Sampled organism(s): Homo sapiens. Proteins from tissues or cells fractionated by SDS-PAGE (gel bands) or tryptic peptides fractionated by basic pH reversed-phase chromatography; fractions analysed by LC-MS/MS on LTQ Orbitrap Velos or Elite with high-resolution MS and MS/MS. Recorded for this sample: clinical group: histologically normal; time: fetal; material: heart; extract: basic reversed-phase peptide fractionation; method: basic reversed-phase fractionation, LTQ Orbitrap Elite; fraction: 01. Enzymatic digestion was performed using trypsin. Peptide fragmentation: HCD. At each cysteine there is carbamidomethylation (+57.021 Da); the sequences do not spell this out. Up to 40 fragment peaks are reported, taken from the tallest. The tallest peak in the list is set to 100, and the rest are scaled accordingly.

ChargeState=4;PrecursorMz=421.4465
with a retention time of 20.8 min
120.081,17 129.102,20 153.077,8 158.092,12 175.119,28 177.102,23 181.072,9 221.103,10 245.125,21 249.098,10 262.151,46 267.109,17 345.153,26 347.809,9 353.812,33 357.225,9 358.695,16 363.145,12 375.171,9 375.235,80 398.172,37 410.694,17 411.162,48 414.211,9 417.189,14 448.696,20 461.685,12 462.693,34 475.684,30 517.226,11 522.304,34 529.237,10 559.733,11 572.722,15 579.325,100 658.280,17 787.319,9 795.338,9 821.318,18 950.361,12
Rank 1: (+43.01)-HEERQDEHGFISR [99%]
PTMs: carbamylation on the N-terminus
Formula: C69H103N25O25
Calculated monoisotopic mass: 1681.7557 Da
From protein: Alpha-crystallin B chain (CRYAB, P02511)
Position in protein: 104-116
Organism: Homo sapiens
Neutral mass: 1681.757 Da
Assigned peaks: y(1) at 175.12, y(2) at 262.15, y(3) at 375.24, y(4) at 522.30, y(5) at 579.33, y(6)²⁺ at 358.70, b(1) at 181.07, y(1)-NH3 at 158.09, y(2)-NH3 at 245.13, y(3)-H2O at 357.23, y(7)-H2O²⁺ at 414.21, b(6)-NH3 at 821.32, b(7)-NH3 at 950.36, b(7)-NH3²⁺ at 475.68, b(9)-NH3²⁺ at 572.72, a(1) at 153.08, a(3) at 411.16, p-NH3⁴⁺ at 417.19, internal EH-H2O at 249.10, internal EH at 267.11, internal ERQD at 529.24, imm. F at 120.08